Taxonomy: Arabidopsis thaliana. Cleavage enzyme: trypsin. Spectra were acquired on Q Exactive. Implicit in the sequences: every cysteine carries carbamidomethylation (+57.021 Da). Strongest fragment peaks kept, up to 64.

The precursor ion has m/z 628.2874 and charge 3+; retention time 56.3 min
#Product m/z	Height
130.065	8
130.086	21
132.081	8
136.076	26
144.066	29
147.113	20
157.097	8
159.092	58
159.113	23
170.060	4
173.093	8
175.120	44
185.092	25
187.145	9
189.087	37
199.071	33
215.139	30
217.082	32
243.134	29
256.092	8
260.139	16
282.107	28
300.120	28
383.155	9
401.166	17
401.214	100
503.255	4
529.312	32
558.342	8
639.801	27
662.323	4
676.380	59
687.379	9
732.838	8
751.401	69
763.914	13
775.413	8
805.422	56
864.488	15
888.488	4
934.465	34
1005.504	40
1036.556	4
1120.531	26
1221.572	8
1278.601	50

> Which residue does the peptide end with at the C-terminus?
R (arginine).

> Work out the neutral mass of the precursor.
1881.840 Da; that is (m/z − 1.00728) times 3.

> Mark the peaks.
y1 +R (175.12), y3 +PE (401.21), y4 +K (529.31), y5 +F (676.38), y6 +E (805.42), y7 +E (934.47), y8 +A (1005.50), y8^2+ (503.26), y9 +D (1120.53), y10 +T (1221.57), y11 +G (1278.60), y11^2+ (639.80), y12^2+ +W (732.84), b2 +DT (217.08), b2-H2O (199.07), b3-H2O (300.12), b4-H2O (401.17), a2 (189.09), immonium W (159.09)

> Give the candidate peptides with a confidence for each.
DTTTWGTDAEEFKPER
Confidence: very strong, 99%
Lower-ranked matches: none

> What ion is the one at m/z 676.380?
m/z 676.380, ion y5, the last 5 residues (FKPER), charge 1+.

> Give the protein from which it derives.
Cytochrome P450 71A20 (CYP71A20, Q9T0K2), residues 400 to 415 (other genes whose proteins hold it: 4).

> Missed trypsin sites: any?
Missed sites: 0.